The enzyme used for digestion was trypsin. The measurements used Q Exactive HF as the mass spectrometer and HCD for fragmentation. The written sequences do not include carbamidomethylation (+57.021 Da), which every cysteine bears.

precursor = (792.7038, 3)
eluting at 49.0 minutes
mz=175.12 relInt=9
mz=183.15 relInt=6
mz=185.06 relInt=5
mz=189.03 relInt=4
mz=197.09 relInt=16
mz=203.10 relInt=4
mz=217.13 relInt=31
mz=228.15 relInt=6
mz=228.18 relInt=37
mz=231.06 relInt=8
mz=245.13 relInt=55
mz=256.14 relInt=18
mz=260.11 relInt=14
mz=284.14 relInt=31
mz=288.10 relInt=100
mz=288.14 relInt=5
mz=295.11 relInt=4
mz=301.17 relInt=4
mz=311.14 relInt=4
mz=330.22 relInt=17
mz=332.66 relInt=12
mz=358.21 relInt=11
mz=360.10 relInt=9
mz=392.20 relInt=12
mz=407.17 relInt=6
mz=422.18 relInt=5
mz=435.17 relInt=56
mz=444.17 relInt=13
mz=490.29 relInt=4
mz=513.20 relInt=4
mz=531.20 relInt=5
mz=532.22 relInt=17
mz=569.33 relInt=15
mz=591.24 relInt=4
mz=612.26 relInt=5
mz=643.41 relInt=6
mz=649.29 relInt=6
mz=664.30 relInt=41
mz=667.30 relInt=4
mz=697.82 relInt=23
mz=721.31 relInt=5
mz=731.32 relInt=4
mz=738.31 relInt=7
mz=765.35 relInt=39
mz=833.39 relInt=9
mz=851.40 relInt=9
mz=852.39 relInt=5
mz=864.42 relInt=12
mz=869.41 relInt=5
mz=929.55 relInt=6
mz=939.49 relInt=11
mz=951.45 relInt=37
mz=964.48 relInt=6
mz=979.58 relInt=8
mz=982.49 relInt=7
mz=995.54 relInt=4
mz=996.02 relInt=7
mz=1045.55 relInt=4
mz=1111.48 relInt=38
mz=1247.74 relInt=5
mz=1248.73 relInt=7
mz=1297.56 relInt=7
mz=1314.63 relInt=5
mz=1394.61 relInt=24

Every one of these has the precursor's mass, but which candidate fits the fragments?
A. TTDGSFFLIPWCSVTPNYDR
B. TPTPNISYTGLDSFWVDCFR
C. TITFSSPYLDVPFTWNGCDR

A. How many b and y ions does each candidate match? 14 for A, 2 for B and 1 for C.

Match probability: 99%
Assigned peaks: y1 at 175.12, b2 at 203.10, y5++ at 332.66, b5-H2O at 444.17, int PWCS at 531.20, b6-H2O at 591.24, y10++ at 649.29, y5 at 664.30, y11++ at 697.82, int PWCSVT at 731.32, b7-H2O at 738.31, y6 at 765.35, b8-H2O at 851.40, y7 at 864.42, b8 at 869.41, y8 at 951.45, b9-H2O at 964.48, b9 at 982.49, y9 at 1111.48, y10 at 1297.56, y11 at 1394.61